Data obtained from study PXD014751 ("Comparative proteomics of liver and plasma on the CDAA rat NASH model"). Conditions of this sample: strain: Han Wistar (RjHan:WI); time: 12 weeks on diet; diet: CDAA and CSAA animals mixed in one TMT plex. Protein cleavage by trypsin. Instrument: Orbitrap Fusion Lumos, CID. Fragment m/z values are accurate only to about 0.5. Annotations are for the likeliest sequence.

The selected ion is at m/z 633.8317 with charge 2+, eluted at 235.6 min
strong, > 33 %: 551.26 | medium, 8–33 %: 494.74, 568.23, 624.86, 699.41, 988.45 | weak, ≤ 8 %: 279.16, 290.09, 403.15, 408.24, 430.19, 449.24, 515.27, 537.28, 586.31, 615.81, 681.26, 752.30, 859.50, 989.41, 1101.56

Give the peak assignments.
279.16 y2, 408.24 y3, 568.23 y4, 752.30 y6, 515.27 b3, 586.31 b4, 699.41 b5, 859.50 b6, 988.45 b7, 1101.56 b8, 624.86 parent-H2O(2+), 989.41 b7 13C

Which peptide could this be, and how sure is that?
{"(+229.16)-DAVALC(+57.02)ELF": "99%"}

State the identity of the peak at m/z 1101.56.
m/z 1101.56 is due to b8, that is, the first 8 residues (DAVALCEL), charge 1+.

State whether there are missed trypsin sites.
Zero.

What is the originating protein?
Xaa-Pro aminopeptidase 1 (Xpnpep1, O54975), residues 337 to 345.

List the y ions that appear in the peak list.
y2, y3, y4 and y6.